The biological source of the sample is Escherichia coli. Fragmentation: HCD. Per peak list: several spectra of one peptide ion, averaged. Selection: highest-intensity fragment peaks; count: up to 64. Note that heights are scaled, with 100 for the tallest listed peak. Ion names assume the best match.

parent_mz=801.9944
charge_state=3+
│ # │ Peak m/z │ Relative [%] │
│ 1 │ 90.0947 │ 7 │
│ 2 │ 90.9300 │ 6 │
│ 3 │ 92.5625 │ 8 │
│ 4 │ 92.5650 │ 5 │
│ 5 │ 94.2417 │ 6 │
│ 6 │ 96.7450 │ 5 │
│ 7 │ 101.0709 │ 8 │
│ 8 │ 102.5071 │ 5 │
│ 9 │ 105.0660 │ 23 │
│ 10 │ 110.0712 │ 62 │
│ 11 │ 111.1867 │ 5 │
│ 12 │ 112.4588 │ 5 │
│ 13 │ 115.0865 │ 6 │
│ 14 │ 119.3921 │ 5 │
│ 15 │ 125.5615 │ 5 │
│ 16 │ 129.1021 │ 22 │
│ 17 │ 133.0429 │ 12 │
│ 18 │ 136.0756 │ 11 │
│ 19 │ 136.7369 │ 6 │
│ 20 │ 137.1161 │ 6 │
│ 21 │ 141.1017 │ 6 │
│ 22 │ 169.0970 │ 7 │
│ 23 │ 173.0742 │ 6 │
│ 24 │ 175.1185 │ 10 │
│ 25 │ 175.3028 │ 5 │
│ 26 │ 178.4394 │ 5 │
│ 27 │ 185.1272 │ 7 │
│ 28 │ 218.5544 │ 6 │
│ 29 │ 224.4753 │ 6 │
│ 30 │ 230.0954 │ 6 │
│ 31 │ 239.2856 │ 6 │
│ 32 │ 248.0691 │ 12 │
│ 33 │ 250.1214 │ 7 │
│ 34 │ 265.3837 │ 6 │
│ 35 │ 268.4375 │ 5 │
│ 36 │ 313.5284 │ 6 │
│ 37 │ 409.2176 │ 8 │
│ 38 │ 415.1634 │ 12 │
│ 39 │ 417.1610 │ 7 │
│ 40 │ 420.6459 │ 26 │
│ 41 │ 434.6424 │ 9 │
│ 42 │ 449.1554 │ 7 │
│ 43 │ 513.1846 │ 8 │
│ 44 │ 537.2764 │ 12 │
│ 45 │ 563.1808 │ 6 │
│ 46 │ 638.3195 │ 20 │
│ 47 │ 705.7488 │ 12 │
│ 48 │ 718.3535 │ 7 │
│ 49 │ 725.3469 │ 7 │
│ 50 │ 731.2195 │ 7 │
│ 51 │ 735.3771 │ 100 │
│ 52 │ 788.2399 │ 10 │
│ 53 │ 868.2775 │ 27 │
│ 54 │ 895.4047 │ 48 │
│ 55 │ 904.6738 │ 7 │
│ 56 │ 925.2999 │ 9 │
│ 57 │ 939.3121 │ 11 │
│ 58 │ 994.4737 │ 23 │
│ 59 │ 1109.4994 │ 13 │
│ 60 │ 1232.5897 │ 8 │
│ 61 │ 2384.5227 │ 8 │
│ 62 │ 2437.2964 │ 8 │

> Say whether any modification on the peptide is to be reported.
Yes (carbamidomethylation on C2, carbamidomethylation on C10 and carbamidomethylation on C14).

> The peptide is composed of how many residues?
Residues: 21.

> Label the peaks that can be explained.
[(101.0709, "imm. Q"), (110.0712, "imm. H"), (133.0429, "imm. C(cam)"), (141.1017, "int AP-CO"), (169.0970, "int AP"), (175.1185, "y1"), (248.0691, "b2"), (409.2176, "y3"), (434.6424, "b7++"), (513.1846, "b4"), (537.2764, "y5"), (638.3195, "y6"), (705.7488, "b12++"), (718.3535, "y7-NH3"), (731.2195, "b6"), (735.3771, "y7"), (868.2775, "b7"), (895.4047, "y8"), (939.3121, "b8"), (994.4737, "y9"), (1109.4994, "y10")]

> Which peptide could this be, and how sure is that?
SC(+57.02)QHCDHAPC(+57.02)VDVC(+57.02)PTGASFR (prob. 99%)

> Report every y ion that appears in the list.
y1, y3, y5, y6, y7, y8, y9 and y10.